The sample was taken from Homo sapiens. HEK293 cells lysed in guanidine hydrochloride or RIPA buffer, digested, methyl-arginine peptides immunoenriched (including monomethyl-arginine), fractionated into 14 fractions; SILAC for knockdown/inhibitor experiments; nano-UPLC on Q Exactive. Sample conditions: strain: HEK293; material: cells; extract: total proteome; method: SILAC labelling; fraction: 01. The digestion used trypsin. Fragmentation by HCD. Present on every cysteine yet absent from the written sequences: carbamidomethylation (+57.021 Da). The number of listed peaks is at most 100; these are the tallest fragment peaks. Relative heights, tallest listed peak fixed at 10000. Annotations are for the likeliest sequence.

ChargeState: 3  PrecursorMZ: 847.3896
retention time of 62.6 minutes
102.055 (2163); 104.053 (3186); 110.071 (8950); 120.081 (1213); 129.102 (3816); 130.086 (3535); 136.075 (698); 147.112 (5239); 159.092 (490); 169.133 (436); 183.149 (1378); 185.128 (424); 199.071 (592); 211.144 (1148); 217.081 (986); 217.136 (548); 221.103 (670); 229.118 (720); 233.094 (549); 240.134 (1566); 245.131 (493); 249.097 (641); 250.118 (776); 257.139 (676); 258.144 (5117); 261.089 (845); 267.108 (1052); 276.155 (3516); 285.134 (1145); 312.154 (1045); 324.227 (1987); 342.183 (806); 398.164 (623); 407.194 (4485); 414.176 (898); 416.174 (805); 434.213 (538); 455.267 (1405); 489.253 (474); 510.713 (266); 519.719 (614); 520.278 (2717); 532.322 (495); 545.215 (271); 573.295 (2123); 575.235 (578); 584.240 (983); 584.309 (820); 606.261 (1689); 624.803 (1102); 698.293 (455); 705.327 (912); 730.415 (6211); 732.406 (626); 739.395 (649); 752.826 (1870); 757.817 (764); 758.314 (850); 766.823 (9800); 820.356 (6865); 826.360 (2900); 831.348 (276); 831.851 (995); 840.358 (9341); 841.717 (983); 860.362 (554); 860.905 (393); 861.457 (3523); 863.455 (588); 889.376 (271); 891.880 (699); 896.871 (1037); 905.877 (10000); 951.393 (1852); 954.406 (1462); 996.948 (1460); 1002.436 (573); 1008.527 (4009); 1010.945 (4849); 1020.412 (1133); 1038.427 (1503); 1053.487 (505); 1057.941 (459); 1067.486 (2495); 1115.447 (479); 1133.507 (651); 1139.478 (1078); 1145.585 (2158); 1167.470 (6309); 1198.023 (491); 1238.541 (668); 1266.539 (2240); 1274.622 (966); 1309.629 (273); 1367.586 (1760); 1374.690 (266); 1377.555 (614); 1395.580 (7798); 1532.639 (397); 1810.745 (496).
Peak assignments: 102.06 [immonium E]; 104.05 [immonium M]; 110.07 [immonium H]; 120.08 [immonium F]; 129.10 [y(1)-H2O]; 130.09 [y(1)-NH3]; 136.08 [immonium Y]; 147.11 [y(1)]; 183.15 [internal PI-CO]; 199.07 [internal SE-H2O]; 211.14 [internal PI]; 217.08 [internal SE]; 217.14 [internal LM-CO]; 229.12 [internal EV]; 245.13 [internal LM]; 249.10 [internal EH-H2O]; 250.12 [a(2)]; 257.14 [internal HF-CO]; 258.14 [y(2)-H2O]; 261.09 [b(2)-NH3]; 267.11 [internal EH]; 276.16 [y(2)]; 285.13 [internal HF]; 324.23 [internal PIL]; 342.18 [internal MPI]; 407.19 [y(3)]; 414.18 [internal EHF]; 416.17 [internal HFM]; 434.21 [b(3)]; 455.27 [internal MPIL]; 489.25 [internal FMPI]; 510.71 [b(9)-H2O 2+]; 519.72 [b(9) 2+]; 520.28 [y(4)]; 545.22 [internal EHFM]; 573.30 [y(9) 2+]; 575.24 [b(10)-H2O 2+]; 584.24 [b(10) 2+]; 584.31 [internal PILME]; 606.26 [b(5)]; 698.29 [b(12) 2+]; 705.33 [b(6)]; 730.42 [y(6)]; 757.82 [b(13)-H2O 2+]; 758.31 [b(13)-NH3 2+]; 766.82 [b(13) 2+]; 820.36 [b(7)]; 831.35 [b(14)-H2O 2+]; 831.85 [b(14)-NH3 2+]; 840.36 [b(14) 2+]; 841.72 [precursor-NH3 3+]; 860.91 [y(14) 2+]; 861.46 [y(7)]; 896.87 [b(15)-H2O 2+]; 905.88 [b(15) 2+]; 951.39 [b(8)]; 954.41 [b(16) 2+]; 1002.44 [b(17)-NH3 2+]; 1008.53 [y(8)]; 1010.95 [b(17) 2+]; 1020.41 [b(9)-H2O]; 1038.43 [b(9)]; 1067.49 [b(18) 2+]; 1139.48 [a(10)]; 1145.59 [y(9)]; 1167.47 [b(10)]; 1238.54 [a(11)]; 1266.54 [b(11)]; 1274.62 [y(10)]; 1367.59 [a(12)]; 1395.58 [b(12)]; 1532.64 [b(13)]; 1810.75 [b(15)]
Leading candidate: NYRGDVDMSEVEHFMPILMEK [confident]
Molecular formula: C110H170N28O35S3
Protein match: AP-1 complex subunit mu-1 (AP1M1, Q9BXS5)
Residues: 20-40
Organism: Homo sapiens
Observed mass: 2539.147 Da
Order not fixed by the main ion series: N1-R3, G4-D5